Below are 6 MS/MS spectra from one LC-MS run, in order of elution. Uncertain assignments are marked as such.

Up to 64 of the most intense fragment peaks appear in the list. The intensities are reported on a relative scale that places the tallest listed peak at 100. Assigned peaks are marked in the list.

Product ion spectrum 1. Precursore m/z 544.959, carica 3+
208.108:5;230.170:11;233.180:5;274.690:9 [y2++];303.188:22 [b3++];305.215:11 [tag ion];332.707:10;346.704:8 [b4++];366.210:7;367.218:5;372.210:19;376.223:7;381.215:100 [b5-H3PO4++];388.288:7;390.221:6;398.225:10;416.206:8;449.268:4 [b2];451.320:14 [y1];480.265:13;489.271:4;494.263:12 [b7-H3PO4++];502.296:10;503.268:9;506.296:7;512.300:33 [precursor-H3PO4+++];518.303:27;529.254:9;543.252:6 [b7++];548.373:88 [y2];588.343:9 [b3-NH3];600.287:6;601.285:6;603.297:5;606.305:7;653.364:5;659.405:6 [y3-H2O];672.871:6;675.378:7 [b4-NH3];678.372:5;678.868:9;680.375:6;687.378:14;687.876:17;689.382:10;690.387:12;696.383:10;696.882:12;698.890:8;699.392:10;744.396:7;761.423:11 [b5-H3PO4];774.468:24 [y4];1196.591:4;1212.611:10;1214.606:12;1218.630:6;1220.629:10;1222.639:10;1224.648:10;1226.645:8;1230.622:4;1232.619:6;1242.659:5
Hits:
- (+304.21)-GSRSS(+79.97)PEPK(+304.21) 98%
Bonds covered: 6 of 8

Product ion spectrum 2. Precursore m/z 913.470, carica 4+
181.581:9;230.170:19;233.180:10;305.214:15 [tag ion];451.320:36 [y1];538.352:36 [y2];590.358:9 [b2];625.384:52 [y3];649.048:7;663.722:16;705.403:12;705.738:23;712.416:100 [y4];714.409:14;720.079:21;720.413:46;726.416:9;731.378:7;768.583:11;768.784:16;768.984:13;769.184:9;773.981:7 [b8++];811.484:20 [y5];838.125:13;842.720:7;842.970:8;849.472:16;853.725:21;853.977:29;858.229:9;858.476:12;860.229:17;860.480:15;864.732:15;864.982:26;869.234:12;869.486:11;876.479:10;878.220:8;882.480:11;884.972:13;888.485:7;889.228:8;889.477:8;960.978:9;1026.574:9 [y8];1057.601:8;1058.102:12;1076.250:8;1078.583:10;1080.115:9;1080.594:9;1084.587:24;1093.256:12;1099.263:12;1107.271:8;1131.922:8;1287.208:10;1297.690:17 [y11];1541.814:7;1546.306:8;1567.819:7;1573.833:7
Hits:
- (+304.21)-ERPVQSLK(+304.21)TS(+79.97)RDTS(+79.97)PSSGSAVSSSK(+304.21) 25%
- (+304.21)-ERPVQSLK(+304.21)TSRDT(+79.97)S(+79.97)PSSGSAVSSSK(+304.21) 15%
- (+304.21)-ERPVQSLK(+304.21)T(+79.97)SRDTS(+79.97)PSSGSAVSSSK(+304.21) 15%
- (+304.21)-ERPVQSLK(+304.21)TSRDTS(+79.97)PSS(+79.97)GSAVSSSK(+304.21) 5%
- anything else 40%

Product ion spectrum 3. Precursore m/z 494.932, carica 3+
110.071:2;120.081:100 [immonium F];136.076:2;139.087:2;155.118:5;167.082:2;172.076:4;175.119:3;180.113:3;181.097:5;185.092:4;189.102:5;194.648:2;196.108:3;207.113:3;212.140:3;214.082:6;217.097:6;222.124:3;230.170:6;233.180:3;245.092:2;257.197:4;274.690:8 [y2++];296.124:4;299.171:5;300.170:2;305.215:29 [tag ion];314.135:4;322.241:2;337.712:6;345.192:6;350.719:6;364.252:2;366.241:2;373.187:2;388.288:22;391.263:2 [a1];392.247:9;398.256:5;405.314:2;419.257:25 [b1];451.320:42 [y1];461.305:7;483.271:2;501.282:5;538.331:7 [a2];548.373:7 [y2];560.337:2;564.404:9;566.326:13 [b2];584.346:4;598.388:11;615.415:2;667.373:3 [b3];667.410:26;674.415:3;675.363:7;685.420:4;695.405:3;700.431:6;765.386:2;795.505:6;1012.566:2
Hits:
- (+304.21)-NFTTS(+79.97)PK(+304.21) 60%
- (+304.21)-NFTT(+79.97)SPK(+304.21) 35%

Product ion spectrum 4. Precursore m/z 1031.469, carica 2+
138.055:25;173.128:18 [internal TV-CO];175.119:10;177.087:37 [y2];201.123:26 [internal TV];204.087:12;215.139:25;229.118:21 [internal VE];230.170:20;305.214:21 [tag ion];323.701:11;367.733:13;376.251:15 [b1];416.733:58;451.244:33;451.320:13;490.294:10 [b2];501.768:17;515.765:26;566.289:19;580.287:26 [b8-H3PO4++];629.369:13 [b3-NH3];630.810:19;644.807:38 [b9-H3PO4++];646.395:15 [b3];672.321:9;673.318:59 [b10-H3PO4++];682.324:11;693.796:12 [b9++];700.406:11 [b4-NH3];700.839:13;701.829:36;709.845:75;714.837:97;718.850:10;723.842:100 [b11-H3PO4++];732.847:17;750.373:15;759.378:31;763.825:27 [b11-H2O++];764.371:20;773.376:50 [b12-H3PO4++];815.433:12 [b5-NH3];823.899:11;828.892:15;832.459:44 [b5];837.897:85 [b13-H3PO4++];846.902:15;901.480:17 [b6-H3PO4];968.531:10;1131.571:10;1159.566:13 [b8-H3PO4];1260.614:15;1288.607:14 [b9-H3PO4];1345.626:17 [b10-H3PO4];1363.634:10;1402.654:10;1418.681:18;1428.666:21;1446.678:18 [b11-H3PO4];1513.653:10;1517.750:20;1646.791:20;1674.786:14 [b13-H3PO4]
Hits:
- (+304.21)-ANRADS(+79.97)EEEGTVELSA 99%
Bonds covered: 6 of 15

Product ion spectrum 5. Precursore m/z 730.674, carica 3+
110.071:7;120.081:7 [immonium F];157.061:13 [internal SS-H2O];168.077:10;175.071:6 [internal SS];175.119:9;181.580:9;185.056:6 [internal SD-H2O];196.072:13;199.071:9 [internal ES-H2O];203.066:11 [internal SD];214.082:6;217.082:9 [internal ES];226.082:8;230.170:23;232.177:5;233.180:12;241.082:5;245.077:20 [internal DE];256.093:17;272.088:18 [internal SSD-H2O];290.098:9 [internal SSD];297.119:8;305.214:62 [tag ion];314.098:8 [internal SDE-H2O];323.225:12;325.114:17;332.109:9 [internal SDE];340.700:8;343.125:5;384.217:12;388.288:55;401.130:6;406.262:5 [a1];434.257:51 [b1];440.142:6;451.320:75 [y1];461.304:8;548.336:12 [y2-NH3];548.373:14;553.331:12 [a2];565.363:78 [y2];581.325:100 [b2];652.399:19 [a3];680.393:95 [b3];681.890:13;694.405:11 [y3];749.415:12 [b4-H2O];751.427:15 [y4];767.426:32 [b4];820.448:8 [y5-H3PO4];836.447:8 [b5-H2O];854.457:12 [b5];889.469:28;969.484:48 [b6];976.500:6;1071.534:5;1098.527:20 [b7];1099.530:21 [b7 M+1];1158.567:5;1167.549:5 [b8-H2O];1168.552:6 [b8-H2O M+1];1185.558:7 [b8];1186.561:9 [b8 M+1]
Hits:
- (+304.21)-EFVSSDESSS(+79.97)GENK(+304.21) 80%
- (+304.21)-EFVSSDESS(+79.97)SGENK(+304.21) 15%

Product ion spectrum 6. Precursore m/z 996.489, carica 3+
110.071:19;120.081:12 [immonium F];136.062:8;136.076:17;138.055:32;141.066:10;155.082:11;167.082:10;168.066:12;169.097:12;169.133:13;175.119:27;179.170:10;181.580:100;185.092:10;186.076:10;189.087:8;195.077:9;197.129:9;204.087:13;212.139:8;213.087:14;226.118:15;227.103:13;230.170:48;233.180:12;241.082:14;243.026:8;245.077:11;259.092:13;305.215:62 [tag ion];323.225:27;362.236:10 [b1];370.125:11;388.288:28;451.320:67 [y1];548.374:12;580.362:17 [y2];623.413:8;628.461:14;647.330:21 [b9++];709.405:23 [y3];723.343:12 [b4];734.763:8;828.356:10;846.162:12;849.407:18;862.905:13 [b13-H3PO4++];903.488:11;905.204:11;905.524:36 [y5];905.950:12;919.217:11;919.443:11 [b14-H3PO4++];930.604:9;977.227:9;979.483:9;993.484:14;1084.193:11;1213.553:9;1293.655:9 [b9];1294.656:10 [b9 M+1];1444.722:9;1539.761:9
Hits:
- (+304.21)-GSC(+57.02)NLSRVDS(+79.97)TTC(+57.02)LFPVEEK(+304.21) 35%
- (+304.21)-GSC(+57.02)NLSRVDSTT(+79.97)C(+57.02)LFPVEEK(+304.21) 35%
- (+304.21)-GSC(+57.02)NLSRVDST(+79.97)TC(+57.02)LFPVEEK(+304.21) 30%

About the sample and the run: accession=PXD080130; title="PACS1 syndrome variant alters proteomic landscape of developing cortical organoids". Species of origin: Homo sapiens. Conditions of this sample: material: cortical organoids. Digested with trypsin. Spectra were acquired by HCD fragmentation; the instrument was Orbitrap Fusion Lumos.